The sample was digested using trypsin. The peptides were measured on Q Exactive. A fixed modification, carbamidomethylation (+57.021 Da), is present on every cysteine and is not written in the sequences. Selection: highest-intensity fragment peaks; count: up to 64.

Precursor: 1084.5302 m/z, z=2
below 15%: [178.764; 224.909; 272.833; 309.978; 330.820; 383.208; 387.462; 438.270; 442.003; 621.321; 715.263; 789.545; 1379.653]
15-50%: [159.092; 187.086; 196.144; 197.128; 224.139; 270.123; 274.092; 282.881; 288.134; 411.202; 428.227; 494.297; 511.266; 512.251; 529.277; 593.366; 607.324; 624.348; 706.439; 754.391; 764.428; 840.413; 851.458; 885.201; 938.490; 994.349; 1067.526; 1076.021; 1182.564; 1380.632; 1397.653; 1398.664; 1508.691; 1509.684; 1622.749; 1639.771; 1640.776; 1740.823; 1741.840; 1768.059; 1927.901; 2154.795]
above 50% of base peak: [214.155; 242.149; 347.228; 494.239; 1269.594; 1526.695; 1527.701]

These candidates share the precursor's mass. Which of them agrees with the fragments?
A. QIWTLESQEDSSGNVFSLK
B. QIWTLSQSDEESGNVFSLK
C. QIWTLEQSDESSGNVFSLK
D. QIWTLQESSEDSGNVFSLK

Which one? C, QIWTLEQSDESSGNVFSLK. Number of matched b and y ions: 14 for A, 11 for B, 16 for C and 14 for D.

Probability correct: 0.99
Assigned peaks:
159.092: immonium W
214.155: a2
224.139: b2-H2O
242.149: b2
270.123: WT-H2O internal
288.134: WT internal
347.228: y3
411.202: b3-NH3
428.227: b3
494.297: y4
511.266: b4-H2O
512.251: b4-NH3
529.277: b4
593.366: y5
624.348: b5-H2O
764.428: y7
851.458: y8
938.490: y9
1067.526: y10
1076.021: p-NH3 2+
1182.564: y11
1269.594: y12
1379.653: y13-H2O
1380.632: y13-NH3
1397.653: y13
1398.664: y13 13C
1508.691: y14-H2O
1509.684: y14-H2O 13C
1526.695: y14
1527.701: y14 13C
1622.749: y15-NH3
1639.771: y15
1640.776: y15 13C
1740.823: y16
1741.840: y16 13C